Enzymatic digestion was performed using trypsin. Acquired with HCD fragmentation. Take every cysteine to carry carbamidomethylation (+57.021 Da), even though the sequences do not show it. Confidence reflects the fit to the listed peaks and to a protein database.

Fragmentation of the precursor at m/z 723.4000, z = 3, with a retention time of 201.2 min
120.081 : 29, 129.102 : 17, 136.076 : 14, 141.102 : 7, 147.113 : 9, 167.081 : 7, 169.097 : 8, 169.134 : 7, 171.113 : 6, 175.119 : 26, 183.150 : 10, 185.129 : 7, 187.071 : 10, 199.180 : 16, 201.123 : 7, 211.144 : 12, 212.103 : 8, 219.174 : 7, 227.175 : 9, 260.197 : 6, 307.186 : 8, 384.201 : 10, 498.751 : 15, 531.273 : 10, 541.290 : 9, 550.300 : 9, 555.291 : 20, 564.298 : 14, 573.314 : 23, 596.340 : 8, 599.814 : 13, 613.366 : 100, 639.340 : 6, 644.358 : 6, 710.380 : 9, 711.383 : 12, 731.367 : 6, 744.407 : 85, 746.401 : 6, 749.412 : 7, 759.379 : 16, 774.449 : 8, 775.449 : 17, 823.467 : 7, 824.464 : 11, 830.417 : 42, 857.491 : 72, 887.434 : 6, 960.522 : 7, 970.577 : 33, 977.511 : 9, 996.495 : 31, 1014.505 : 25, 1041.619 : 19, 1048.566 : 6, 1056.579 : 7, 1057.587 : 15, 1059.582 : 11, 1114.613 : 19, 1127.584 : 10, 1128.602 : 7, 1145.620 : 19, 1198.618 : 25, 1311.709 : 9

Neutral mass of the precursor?
With 1.00728 as the proton mass, (m/z − 1.00728) × 3 = 2167.178 Da.

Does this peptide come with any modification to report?
Yes, the peptide is modified: deamidation on Q18.

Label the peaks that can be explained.
175.119 (y1), 613.366 (y5), 307.186 (y5++), 744.407 (y6), 857.491 (y7), 970.577 (y8), 1041.619 (y9), 384.201 (b3), 531.273 (b4), 644.358 (b5), 759.379 (b6), 830.417 (b7), 1014.505 (b9), 1127.584 (b10), 564.298 (b10++), 1198.618 (b11), 599.814 (b11++), 1311.709 (b12), 596.340 (y5-NH3), 996.495 (b9-H2O), 498.751 (b9-H2O++), 555.291 (b10-H2O++), 141.102 (AP-CO internal), 169.097 (AP internal), 183.150 (PI-CO internal), 185.129 (LA internal), 187.071 (DA internal), 199.180 (LI-CO internal), 201.123 (SL internal), 211.144 (PI internal), 227.175 (LI internal), 120.081 (imm F)

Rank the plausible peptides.
FVHFIDAPSLALIMPIVQ[+0.9840]R
Confidence: 99%

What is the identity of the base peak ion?
It is y5 at m/z 613.366: the last 5 residues (PIVQR), charge 1+.

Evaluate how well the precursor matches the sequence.
Taking 723.4027 as the calculated m/z, the error equals -3.8 ppm.

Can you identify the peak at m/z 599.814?
The ion at m/z 599.814 is b11++, corresponding to the first 11 residues (FVHFIDAPSLA), charge 2+.

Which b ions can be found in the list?
b3, b4, b5, b6, b7, b9, b10, b11 and b12.